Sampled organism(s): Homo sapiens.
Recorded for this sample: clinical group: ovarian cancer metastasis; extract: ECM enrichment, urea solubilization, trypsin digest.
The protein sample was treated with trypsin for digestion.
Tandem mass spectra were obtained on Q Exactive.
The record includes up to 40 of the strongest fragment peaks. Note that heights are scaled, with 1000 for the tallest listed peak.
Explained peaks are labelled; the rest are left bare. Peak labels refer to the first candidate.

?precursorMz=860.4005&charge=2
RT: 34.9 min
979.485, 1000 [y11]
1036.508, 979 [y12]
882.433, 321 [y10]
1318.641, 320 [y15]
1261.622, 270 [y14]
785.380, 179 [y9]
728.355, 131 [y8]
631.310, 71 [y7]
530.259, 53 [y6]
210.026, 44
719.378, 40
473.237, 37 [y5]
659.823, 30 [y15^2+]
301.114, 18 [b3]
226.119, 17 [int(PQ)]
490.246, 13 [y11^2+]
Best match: NGETGPQGPPGPTGPGGDK
Confidence in the match: 0.99
Mods: none; Monoisotopic mass: 1718.7860 Da; Precursor mass error: +0.3 ppm; Bond coverage: 11 of 18; Organism: Homo sapiens; Measured neutral mass: 1718.786 Da; Stretches of unproven order: N1-E3, P6-Q7, P15-K19